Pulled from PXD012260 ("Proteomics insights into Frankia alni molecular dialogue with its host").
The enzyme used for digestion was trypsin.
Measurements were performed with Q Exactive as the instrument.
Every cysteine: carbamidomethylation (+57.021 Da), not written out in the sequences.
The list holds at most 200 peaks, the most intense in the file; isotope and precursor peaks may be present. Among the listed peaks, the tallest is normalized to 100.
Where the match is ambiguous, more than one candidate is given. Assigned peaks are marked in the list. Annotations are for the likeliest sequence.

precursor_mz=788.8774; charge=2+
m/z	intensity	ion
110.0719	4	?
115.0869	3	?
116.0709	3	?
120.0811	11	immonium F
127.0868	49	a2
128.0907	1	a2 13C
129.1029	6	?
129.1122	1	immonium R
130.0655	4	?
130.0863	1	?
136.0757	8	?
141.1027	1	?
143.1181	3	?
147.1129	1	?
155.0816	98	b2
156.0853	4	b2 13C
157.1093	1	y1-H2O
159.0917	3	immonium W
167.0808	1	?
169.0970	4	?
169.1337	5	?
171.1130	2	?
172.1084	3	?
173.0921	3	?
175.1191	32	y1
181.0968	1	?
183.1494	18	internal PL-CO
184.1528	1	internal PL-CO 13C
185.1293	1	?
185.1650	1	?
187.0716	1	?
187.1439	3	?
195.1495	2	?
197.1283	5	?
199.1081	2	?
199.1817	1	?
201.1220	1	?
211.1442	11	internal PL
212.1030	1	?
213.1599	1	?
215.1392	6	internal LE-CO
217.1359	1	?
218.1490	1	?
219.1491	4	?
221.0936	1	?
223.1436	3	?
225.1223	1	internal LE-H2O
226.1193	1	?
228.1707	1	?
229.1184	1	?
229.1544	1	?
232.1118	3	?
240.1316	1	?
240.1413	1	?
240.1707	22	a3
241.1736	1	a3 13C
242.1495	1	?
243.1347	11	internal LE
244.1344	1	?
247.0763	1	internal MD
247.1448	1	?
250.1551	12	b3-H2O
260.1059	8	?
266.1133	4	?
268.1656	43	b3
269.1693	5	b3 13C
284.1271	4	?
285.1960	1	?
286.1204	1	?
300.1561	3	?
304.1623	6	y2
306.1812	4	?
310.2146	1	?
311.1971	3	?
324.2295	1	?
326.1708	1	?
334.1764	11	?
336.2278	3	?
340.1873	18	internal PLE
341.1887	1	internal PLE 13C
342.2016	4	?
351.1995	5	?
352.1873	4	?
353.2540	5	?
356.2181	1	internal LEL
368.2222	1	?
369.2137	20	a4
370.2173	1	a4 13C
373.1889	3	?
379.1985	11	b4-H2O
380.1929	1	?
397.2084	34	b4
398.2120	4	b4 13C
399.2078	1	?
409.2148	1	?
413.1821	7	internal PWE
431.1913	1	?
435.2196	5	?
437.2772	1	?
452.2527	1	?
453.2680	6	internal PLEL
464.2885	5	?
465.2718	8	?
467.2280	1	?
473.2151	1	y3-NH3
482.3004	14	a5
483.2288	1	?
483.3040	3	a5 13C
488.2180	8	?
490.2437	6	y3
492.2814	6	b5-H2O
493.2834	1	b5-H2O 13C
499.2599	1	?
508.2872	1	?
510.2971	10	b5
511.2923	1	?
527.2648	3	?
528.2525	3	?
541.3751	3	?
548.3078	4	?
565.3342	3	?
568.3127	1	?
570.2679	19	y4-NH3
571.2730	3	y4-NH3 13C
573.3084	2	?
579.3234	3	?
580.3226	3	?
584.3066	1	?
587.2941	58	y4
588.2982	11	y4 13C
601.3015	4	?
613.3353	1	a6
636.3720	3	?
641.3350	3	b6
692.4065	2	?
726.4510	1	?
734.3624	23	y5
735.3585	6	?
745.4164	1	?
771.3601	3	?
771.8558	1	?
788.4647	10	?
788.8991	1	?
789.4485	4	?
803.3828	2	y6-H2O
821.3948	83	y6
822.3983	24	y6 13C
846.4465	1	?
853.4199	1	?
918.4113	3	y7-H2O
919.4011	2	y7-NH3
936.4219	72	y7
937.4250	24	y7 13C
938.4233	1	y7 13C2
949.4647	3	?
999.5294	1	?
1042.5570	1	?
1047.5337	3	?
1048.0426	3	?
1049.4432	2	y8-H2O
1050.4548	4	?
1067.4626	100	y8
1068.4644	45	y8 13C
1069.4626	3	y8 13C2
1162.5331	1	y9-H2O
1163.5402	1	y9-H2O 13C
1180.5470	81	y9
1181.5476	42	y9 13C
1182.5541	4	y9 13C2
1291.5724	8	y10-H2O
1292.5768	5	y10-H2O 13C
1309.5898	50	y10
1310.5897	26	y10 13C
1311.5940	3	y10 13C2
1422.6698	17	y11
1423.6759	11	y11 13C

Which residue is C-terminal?
That is arginine (R).

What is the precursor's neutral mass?
The expression (m/z − 1.00728) × 2 evaluates to 1575.740 Da.

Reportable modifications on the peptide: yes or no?
None to report.

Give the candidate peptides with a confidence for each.
GPLELMDSFPWER
Match confidence: very strong

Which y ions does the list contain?
y1, y2, y3, y4, y5, y6, y7, y8, y9, y10 and y11.